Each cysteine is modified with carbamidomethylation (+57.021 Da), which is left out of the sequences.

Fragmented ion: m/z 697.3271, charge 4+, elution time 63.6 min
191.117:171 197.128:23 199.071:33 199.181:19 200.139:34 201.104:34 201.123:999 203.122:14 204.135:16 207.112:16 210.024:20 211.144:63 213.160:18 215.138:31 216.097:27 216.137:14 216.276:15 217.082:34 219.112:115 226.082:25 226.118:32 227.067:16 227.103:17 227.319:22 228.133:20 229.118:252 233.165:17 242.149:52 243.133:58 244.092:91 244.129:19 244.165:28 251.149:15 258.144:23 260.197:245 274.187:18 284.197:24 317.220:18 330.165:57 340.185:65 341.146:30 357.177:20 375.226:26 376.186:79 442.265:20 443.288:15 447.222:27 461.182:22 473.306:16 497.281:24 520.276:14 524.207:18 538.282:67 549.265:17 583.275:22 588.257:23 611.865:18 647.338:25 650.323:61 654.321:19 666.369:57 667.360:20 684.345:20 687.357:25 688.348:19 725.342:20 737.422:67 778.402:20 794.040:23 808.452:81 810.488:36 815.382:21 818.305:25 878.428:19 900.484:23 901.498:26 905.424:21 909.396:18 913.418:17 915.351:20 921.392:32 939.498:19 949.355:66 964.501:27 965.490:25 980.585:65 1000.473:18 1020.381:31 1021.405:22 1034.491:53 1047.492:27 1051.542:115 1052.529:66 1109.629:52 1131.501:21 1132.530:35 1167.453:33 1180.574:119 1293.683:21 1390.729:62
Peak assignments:
y2+ +LK	260.20
y3+ +D	375.23
y4+ +Y	538.28
y5+ +K	666.37
y6+ +A	737.42
y7+ +A	808.45
y9+ +NE	1051.54
y10+ +E	1180.57
y11+ +I	1293.68
y11++	647.34
y12+ +P	1390.73
b2+ +DI	229.12
b3+ +F	376.19
b4+ +A	447.22
y4-H2O+	520.28
y12-NH3++	687.36
a2+	201.12
int. FA-CO	191.12
int. SE-H2O	199.07
int. AK	200.14
int. PI	211.14
int. IE-CO	215.14
int. EN-CO	216.10
int. SE	217.08
int. FA	219.11
int. EN-H2O	226.08
int. EP	227.10
int. IE	243.13
int. EN	244.09
int. DK	244.13
int. EPI	340.19
int. NEP	341.15
int. IEN	357.18
int. PIENE	583.28
Hits:
1. DIFAMDDKSENEPIENEAAKYDLK picked at isotope +1 [85%]
Monoisotopic mass: 2784.2800 Da
Share of listed intensity explained: 65%
Bond coverage: 13 of 23
Residues whose order the peaks leave open: D1-I2, M5-E12, N16-E17, L23-K24

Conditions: Source species: Homo sapiens. Proteins were cut into peptides with trypsin. The spectra were recorded with HCD fragmentation.